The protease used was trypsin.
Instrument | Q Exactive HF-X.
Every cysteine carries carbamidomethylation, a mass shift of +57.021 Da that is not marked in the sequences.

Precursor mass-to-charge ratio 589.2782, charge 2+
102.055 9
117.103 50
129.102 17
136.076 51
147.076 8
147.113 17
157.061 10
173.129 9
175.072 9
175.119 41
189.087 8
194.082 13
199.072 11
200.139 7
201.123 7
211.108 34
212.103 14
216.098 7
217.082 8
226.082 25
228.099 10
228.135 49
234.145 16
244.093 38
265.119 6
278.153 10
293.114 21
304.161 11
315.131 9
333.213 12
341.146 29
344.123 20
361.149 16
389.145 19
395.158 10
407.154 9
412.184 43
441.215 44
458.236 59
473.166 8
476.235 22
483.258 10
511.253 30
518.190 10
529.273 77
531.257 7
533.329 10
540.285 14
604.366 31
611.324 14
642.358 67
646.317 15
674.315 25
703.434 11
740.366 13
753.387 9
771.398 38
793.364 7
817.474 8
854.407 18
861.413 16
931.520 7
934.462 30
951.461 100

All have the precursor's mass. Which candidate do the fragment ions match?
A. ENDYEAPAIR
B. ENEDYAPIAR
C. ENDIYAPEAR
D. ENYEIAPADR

Best fit: D
Count the b and y ions that match: 3 for A, 3 for B, 3 for C and 8 for D.

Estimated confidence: 0.99
Explained peaks: 102.055 [a1+] | 136.076 [immonium Y] | 175.119 [y1+] | 216.098 [a2+] | 226.082 [b2-H2O+] | 244.093 [b2+] | 265.119 [internal YE-CO] | 293.114 [internal YE] | 389.145 [b3-H2O+] | 407.154 [b3+] | 458.236 [y4+] | 518.190 [b4-H2O+] | 529.273 [y5+] | 642.358 [y6+] | 753.387 [y7-H2O+] | 771.398 [y7+] | 934.462 [y8+]